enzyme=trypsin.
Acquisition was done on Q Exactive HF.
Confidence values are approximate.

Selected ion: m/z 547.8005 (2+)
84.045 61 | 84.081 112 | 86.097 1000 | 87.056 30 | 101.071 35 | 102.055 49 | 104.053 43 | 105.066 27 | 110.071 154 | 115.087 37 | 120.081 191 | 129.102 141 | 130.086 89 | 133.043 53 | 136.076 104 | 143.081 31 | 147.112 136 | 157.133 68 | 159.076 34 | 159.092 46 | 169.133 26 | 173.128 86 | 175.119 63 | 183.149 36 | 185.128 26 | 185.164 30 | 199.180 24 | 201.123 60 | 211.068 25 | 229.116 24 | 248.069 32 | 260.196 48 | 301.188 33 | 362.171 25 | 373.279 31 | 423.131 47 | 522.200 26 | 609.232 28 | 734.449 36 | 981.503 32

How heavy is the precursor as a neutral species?
First m/z − 1.00728, then × 2: 1093.586 Da.

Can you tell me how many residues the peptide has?
9 residues in total.

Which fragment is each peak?
147.112 (y1 +K), 260.196 (y2 +L), 373.279 (y3 +I), 734.449 (y6 +FDV), 981.503 (y8 +SC[+57.0215]), 201.123 (b2 +IS), 129.102 (y1-H2O), 130.086 (y1-NH3), 173.128 (a2), 248.069 (SC[+57.0215] internal), 362.171 (FDV internal), 423.131 (C[+57.0215]FD internal), 522.200 (C[+57.0215]FDV internal), 84.081 (immonium K-NH3), 86.097 (immonium L/I), 120.081 (immonium F), 133.043 (immonium C(cam))

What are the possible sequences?
1. ISC[+57.0215]FDVILK: probable

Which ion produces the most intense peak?
The peak at m/z 86.097 is assigned to immonium L/I, which represents the immonium ion of leucine or isoleucine.

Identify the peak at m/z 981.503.
Ion y8 is the peak at m/z 981.503: the last 8 residues (SCFDVILK), charge 1+.

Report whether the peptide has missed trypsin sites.
No missed sites.